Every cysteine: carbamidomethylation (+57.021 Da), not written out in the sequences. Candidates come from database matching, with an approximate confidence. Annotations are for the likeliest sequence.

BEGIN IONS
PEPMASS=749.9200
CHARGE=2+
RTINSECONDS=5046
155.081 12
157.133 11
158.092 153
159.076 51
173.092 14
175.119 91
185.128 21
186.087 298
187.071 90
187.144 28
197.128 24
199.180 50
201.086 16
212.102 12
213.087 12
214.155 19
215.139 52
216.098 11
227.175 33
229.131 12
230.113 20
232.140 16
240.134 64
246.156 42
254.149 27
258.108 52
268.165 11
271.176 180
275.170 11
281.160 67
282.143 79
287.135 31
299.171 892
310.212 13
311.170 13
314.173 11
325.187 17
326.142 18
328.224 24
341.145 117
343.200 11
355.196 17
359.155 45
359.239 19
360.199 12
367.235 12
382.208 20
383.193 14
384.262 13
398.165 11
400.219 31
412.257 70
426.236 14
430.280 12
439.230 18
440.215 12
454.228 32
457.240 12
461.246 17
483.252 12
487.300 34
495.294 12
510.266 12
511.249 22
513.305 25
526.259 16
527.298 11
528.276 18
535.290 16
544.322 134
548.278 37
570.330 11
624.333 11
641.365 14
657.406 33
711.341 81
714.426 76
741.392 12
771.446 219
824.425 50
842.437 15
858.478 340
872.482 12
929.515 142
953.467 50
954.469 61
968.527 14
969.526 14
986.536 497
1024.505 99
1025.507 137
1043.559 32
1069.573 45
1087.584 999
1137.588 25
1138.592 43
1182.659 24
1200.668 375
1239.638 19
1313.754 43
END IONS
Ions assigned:
y(1): 175.119
y(2): 246.156
y(3): 359.239
y(4): 430.280
y(5): 487.300
y(6): 544.322
y(7): 657.406
y(8): 714.426
y(9): 771.446
y(10): 858.478
y(11): 929.515
y(12): 986.536
y(13): 1087.584
y(14): 1200.668
y(15): 1313.754
b(2): 186.087
b(3): 299.171
b(4): 412.257
b(5): 513.305
b(6): 570.330
b(7): 641.365
b(10): 842.437
b(13): 1069.573
y(2)-NH3: 229.131
y(6)-NH3: 527.298
y(12)-H2O: 968.527
y(13)-H2O++: 535.290
y(14)-H2O: 1182.659
b(3)-H2O: 281.160
b(3)-NH3: 282.143
b(5)-H2O: 495.294
b(7)-NH3: 624.333
b(10)-H2O: 824.425
a(2): 158.092
a(3): 271.176
a(4): 384.262
int(AL-CO): 157.133
int(TG): 159.076
int(AL): 185.128
int(IT-CO): 187.144
int(IT-H2O): 197.128
int(LI-CO): 199.180
int(TGA-H2O): 212.102
int(IT): 215.139
int(GAS): 216.098
int(LI): 227.175
int(TGA): 230.113
int(LIT-H2O): 310.212
int(LIT): 328.224
int(ITGA): 343.200
y(12)-H2O 13C: 969.526
Suggested sequence: NALITGASGGIGGAIAR
How sure: 99%
Close rivals: n/a
PTMs: none
Molecular formula: C63H111N21O21
Calculated mass: 1497.8263 Da
Precursor error: -0.6 ppm
Explained intensity: 78%
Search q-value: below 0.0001
Protein: 3-oxoacyl-[acyl-carrier-protein] reductase (fabG, Q5LR56)
Species: Ruegeria pomeroyi
Likely also present: DAATIAEIYSTQGR [z=2] - b(2) 187.071, y(2) 232.140, b(3) 258.108, b(4) 359.155, y(3) 360.199, y(4) 461.246, y(5) 548.278, y(6) 711.341, y(8) 953.467, y(9) 1024.505, y(10) 1137.588

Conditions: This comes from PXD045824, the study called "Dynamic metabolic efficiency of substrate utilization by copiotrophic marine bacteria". Species listed for the study: Alteromonas macleodii and Ruegeria pomeroyi DSS-3. Sample conditions: strain: DSS-3; material: cells; medium: acetate. Protein digestion was performed with trypsin. For these measurements the instrument was Orbitrap Fusion.